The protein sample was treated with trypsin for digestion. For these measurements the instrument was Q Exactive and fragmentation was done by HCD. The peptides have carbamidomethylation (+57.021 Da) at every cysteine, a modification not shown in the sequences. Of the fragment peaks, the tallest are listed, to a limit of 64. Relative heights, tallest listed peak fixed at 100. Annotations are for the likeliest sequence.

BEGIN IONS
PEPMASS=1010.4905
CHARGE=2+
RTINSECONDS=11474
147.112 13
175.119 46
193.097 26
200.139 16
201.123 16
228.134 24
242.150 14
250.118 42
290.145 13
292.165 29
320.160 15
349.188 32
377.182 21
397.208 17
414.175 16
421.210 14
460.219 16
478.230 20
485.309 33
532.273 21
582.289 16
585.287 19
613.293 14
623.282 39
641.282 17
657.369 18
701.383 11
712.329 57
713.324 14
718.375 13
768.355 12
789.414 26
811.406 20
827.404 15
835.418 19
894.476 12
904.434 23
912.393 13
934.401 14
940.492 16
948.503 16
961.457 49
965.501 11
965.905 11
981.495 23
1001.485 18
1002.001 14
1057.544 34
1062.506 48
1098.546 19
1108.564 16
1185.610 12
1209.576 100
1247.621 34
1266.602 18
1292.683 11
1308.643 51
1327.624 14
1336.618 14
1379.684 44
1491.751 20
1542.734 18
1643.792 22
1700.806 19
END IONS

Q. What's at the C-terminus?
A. R (arginine).

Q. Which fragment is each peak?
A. 175.119 [y1], 290.145 [y2], 532.273 [y4], 718.375 [y6], 789.414 [y7], 904.434 [y8], 961.457 [y9], 1266.602 [y12], 1700.806 [y16], 1098.546 [b10-H2O], 1001.485 [prec-H2O++]

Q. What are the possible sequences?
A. RYVTYASFAGDASVLEDR
Est. probability: 0.99
Could also be: none close

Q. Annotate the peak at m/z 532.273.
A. The peak at m/z 532.273 comes from y4, that is, the last 4 residues (LEDR), charge 1+.

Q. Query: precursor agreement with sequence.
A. We calculate m/z 1010.4922, so the error is -1.6 ppm.

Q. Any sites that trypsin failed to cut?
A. 1: after R1.

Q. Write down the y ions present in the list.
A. y1, y2, y4, y6, y7, y8, y9, y12 and y16.